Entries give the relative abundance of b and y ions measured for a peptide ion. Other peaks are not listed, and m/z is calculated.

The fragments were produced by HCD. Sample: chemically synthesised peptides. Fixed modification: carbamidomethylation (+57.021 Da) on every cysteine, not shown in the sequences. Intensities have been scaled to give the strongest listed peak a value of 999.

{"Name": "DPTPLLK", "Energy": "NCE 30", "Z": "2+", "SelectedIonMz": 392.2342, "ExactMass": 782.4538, "productMz": [147.113,213.087,235.670,260.197,314.135,334.721,373.281,411.187,470.334,524.271,571.381,668.434], "I": [490,330,150,569,140,310,140,20,999,20,320,40], "annotation": ["y1","b2","y4++","y2","b3","y6++","y3","b4","y4","b5","y5","y6"]}

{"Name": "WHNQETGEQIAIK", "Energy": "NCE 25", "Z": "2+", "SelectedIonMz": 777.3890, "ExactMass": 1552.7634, "productMz": [147.113,260.197,324.146,331.234,438.188,444.318,555.734,566.247,612.276,647.794,684.349,704.336,758.441,859.488,982.401,988.531,1110.460,1116.589,1223.544,1230.632,1294.581,1407.665], "I": [260,220,919,310,140,70,180,90,140,180,470,90,100,130,80,80,180,160,190,999,270,160], "annotation": ["y1","y2","b2","y3","b3","y4","b9++","b4","b10++","b11++","y12++","b12++","y7","y8","b8","y9","b9","y10","b10","y11","b11","b12"]}

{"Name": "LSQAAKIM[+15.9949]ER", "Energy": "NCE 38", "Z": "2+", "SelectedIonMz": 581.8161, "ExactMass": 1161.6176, "productMz": [175.119,201.123,304.162,329.182,346.692,382.210,400.219,417.729,451.197,471.256,481.758,525.274,564.281,599.351,692.376,712.435,763.413,834.450,962.509,1049.541], "I": [475,279,147,262,131,262,246,279,377,98,197,950,852,65,655,65,999,950,197,98], "annotation": ["y1","b2","y2","b3","y5++","y6++","b4","y7++","y3","b5","y8++","y9++","y4","b6","y5","b7","y6","y7","y8","y9"]}

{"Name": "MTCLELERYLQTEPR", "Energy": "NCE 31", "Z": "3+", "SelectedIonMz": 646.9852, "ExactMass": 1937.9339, "productMz": [175.119,233.095,272.172,393.126,401.214,502.262,506.210,517.244,531.788,596.309,630.321,652.852,717.373,743.405,773.915,853.930,904.454,906.468], "I": [30,150,440,70,20,70,20,30,80,120,90,300,629,30,619,999,579,30], "annotation": ["y1","b2","y2","b3","y3","y4","b4","b8++","y8++","y9++","y5","y10++","y11++","y6","y12++","y13++","y14++","y7"]}

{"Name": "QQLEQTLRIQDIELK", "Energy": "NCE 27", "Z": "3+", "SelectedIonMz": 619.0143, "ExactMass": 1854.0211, "productMz": [147.113,257.124,260.197,502.324,507.801,564.343,614.867,617.350,678.896,743.417,799.959,858.493,863.989], "I": [143,107,392,214,214,214,642,71,785,928,999,71,71], "annotation": ["y1","b2","y2","y4","y8++","y9++","y10++","y5","y11++","y12++","y13++","y7","y14++"]}

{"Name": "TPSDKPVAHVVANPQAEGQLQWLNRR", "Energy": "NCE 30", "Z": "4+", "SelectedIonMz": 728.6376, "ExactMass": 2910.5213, "productMz": [175.119,199.108,401.167,467.243,516.777,529.262,532.618,557.317,566.311,585.828,601.830,627.334,650.349,658.852,660.357,685.868,706.043,707.378,725.383,749.897,795.096,796.420,798.424,837.795,855.445,876.137,890.964,905.148,933.479,937.498,940.498,990.032,1032.547,1058.562,1094.080,1192.141,1316.696], "I": [27,133,67,546,506,40,93,40,200,107,146,27,53,146,13,93,67,40,40,53,146,80,786,107,400,40,759,186,80,27,999,293,13,80,27,40,13], "annotation": ["y1","b2","b4","b9++","b10++","b5","y13+++","y8++","b11++","y9++","b12++","y16+++","y10++","b13++","y17+++","y11++","y18+++","b14++","b7","y12++","y21+++","b8","y13++","y22+++","y14++","y23+++","y15++","y24+++","b9","y25+++","y16++","y17++","b10","y18++","y19++","y21++","b13"]}

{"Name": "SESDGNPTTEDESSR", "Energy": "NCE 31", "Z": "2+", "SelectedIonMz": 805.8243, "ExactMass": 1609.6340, "productMz": [175.119,217.082,304.114,349.183,419.141,478.226,511.225,590.205,593.253,722.295,823.343,924.391,1021.443,1135.486,1192.508,1307.535,1394.567], "I": [50,160,30,40,40,70,100,50,90,70,130,70,999,50,120,40,30], "annotation": ["y1","b2","b3","y3","b4","y4","y9++","b6","y5","y6","y7","y8","y9","y10","y11","y12","y13"]}

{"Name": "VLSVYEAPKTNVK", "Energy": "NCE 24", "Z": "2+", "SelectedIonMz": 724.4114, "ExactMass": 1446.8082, "productMz": [147.113,213.160,300.192,399.260,461.272,525.285,562.324,574.819,618.335,674.877,686.420,691.366,757.457,762.403,886.499,1049.563,1148.631,1202.642,1235.663,1301.710], "I": [90,270,210,80,60,140,80,180,999,290,470,70,300,50,380,739,130,40,310,60], "annotation": ["y1","b2","b3","b4","y4","y9++","b5","y10++","y11++","y12++","y6","b6","y7","b7","y8","y9","y10","b11","y11","b12"]}

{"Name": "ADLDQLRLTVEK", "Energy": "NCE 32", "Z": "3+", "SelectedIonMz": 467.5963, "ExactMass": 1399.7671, "productMz": [147.113,187.071,276.155,373.232,375.224,429.774,476.271,493.803,551.317,589.356,607.859,665.372,745.457,858.541,986.599,1101.626], "I": [450,370,300,40,110,50,70,390,769,60,999,629,110,120,80,120], "annotation": ["y1","b2","y2","y6++","y3","y7++","y4","y8++","y9++","y5","y10++","y11++","y6","y7","y8","y9"]}

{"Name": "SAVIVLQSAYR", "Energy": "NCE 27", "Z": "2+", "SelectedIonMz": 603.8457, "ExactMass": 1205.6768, "productMz": [159.076,175.119,258.145,338.182,371.229,409.219,418.735,470.297,475.277,496.251,524.811,583.381,624.310,711.440,737.394,836.462,949.547,1048.615], "I": [160,50,659,80,410,70,20,220,40,230,30,60,460,20,829,999,559,80], "annotation": ["b2","y1","b3","y2","b4","y3","y7++","b5","y8++","y4","y9++","b6","y5","b7","y6","y7","y8","y9"]}

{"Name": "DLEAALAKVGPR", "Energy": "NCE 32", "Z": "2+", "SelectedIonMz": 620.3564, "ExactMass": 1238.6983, "productMz": [175.119,229.118,272.172,329.193,358.161,370.742,406.261,428.262,429.198,441.780,500.235,506.301,556.357,562.843,613.319,627.394,684.356,740.478,811.515,882.552,911.520,968.541,1011.595], "I": [30,799,50,330,579,90,210,310,380,440,370,519,420,170,110,999,50,889,899,879,60,20,529], "annotation": ["y1","b2","y2","y3","b3","y7++","y8++","y4","b4","y9++","b5","y10++","y5","y11++","b6","y6","b7","y7","y8","y9","b9","b10","y10"]}

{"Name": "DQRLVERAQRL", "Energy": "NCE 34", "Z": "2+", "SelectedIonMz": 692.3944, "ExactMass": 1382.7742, "productMz": [244.093,288.203,400.194,416.262,487.299,513.278,570.852,612.346,626.847,634.881,643.400,741.389,871.511,984.595], "I": [30,20,30,10,30,10,30,10,839,999,40,50,10,30], "annotation": ["b2","y2","b3","y3","y4","b4","y9++","b5","b10++","y10++","y5","b6","y7","y8"]}

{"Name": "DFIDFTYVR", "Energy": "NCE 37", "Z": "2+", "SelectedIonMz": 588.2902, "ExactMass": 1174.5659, "productMz": [175.119,263.103,274.187,376.187,437.251,491.214,538.298,685.367,800.394,913.478], "I": [230,470,60,50,120,20,250,719,999,430], "annotation": ["y1","b2","y2","b3","y3","b4","y4","y5","y6","y7"]}

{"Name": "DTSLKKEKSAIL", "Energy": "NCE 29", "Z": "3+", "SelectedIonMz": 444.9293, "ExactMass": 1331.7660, "productMz": [132.102,217.082,245.186,304.114,394.747,458.795,465.766,509.282,515.337,544.801,558.853,601.343,609.377,660.393,673.388,788.488,802.430,916.583], "I": [759,180,50,30,10,60,40,20,60,270,589,999,70,20,10,30,10,10], "annotation": ["y1","b2","y2","b3","y7++","y8++","b8++","b9++","y9++","b10++","y10++","b11++","y11++","y6","b6","y7","b7","y8"]}